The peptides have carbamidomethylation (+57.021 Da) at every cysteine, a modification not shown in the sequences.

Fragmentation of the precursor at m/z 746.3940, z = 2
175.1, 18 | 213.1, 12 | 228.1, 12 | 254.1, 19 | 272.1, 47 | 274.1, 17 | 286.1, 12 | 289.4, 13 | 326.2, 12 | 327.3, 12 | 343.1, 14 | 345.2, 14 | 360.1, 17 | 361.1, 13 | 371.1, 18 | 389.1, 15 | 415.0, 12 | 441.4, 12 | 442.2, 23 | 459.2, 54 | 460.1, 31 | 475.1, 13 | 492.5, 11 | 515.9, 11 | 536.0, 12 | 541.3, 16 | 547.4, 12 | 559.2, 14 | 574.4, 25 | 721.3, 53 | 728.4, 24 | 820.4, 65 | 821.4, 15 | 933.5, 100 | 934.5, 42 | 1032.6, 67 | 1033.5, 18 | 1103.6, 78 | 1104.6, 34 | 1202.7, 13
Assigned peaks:
y1+	175.1
b3-H2O+	272.1
y3-NH3+	343.1
y3+	360.1
b4-H2O+	371.1
b4+	389.1
b5-H2O+ or y4-NH3+	442.2
y4+	459.2
b6-H2O+	541.3
b6+	559.2
y5+	574.4
y6+	721.3
y7+	820.4
y7+ isotope	821.4
y8+	933.5
y8+ isotope	934.5
y9+	1032.6
b10+	1033.5
y10+	1103.6
y10+ isotope	1104.6
y11+	1202.7
Best candidate: DSSVAVIVFDVANR 0.99
Elemental formula: C65H106N18O22; Cleavages seen: 10 of 13; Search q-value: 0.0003; Source protein: Uncharacterized protein (LOC101255401, A0A3Q7GNI0); Position in protein: 81-94; Taxon: Solanum lycopersicum; Order taken from the database: D1-S3, A12-N13

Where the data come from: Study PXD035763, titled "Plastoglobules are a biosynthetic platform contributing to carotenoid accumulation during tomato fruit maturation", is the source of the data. The sample was obtained from Solanum lycopersicum. Plastoglobules were isolated from chloroplasts of mature green tomato fruit and chromoplasts of ripe red fruit. Their proteomes were compared to test whether chromoplast plastoglobules act as a carotenoid biosynthesis platform. Two independent biological replicates were analysed per plastid type. Recorded for this sample: strain: Micro-Tom; material: fruit plastoglobules. Enzymatic digestion was performed using trypsin. The instrument was Orbitrap Exploris 480. Fragment tolerance: 0.5 m/z.